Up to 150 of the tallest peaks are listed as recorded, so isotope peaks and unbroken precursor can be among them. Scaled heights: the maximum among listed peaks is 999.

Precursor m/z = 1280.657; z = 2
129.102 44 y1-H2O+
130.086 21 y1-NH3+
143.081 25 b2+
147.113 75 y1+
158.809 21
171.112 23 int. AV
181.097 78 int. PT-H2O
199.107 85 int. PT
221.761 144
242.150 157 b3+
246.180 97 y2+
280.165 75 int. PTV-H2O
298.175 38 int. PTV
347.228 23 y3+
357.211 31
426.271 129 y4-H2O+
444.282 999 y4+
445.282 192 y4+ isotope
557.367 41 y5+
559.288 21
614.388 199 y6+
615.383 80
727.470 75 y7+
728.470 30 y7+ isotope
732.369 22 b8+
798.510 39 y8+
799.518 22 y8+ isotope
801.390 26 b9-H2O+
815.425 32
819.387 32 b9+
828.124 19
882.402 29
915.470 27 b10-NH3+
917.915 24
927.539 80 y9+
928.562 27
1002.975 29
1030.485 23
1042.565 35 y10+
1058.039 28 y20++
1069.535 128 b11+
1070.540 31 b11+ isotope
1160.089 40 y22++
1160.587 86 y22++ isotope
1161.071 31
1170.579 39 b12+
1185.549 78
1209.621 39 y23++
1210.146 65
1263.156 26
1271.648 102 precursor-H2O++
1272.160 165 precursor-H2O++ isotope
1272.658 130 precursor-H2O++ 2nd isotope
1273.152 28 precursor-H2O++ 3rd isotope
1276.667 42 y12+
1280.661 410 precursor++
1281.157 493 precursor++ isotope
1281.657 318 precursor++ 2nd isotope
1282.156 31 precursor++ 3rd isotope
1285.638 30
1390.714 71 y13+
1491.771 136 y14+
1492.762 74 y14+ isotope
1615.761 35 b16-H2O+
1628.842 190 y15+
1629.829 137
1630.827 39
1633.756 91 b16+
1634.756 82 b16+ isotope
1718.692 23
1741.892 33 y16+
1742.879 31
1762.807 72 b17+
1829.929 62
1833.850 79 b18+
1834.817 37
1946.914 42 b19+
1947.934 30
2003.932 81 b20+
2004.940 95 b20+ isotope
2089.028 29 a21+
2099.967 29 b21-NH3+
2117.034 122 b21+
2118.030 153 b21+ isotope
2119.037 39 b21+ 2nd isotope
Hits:
#1 AAVFGGTQSLHTNSFDEALGLPTVK | 99%
Elemental formula: C114H178N30O37 | Explained intensity: 85% | Source protein: Methylmalonyl-CoA mutase, mitochondrial (MMUT, P22033) | Position in protein: 376-400 | Protein's organism: Homo sapiens | Precursor neutral mass: 2559.299 Da | Residues whose order the peaks leave open: F4-G5, G6-Q8, S14-F15

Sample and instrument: Species of origin: Homo sapiens. Sample details: material: liver tissue; method: LC-MS/MS, Q Exactive HF. The data were collected using HCD fragmentation.